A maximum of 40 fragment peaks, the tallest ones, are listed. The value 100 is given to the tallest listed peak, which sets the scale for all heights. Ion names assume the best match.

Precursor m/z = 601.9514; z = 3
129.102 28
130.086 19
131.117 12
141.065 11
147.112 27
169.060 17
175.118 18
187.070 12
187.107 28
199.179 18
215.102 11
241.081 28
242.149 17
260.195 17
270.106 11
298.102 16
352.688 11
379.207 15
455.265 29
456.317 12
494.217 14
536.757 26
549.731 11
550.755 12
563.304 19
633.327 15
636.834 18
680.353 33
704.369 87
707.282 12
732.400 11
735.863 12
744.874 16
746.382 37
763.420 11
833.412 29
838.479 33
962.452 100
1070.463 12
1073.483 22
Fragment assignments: 147.112 is y1+ +K, 260.195 is y2+ +L, 455.265 is y7++, 563.304 is y9++ +TD, 636.834 is y10++ +F, 680.353 is y11++ +S, 744.874 is y12++ +E, 187.070 is b2+ +EG, 129.102 is y1-H2O+, 130.086 is y1-NH3+, 735.863 is y12-H2O++, 169.060 is b2-H2O+, 298.102 is b3-H2O+, 707.282 is b12-H2O++
Putative IDs:
1. EGEESFTDHRENILK 99%
Mods: none
Calculated monoisotopic mass: 1802.8435 Da
Error: -6.2 ppm
Matched intensity: 31%
Backbone bonds with an ion: 8 of 14
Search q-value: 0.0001
Source protein: TLN (MEDL_3170, A0A8S3PY79)
Neutral mass: 1802.832 Da
Residues whose order the peaks leave open: E1-G2, T7-D8, H9-I13

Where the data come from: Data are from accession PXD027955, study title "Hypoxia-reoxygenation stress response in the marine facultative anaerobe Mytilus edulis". Sample origin: Mytilus edulis. The sample: material: digestive gland mitochondria; extract: phosphoprotein enrichment; treatment: normoxic control. Digestion was done with trypsin. The peptides were measured on Q Exactive.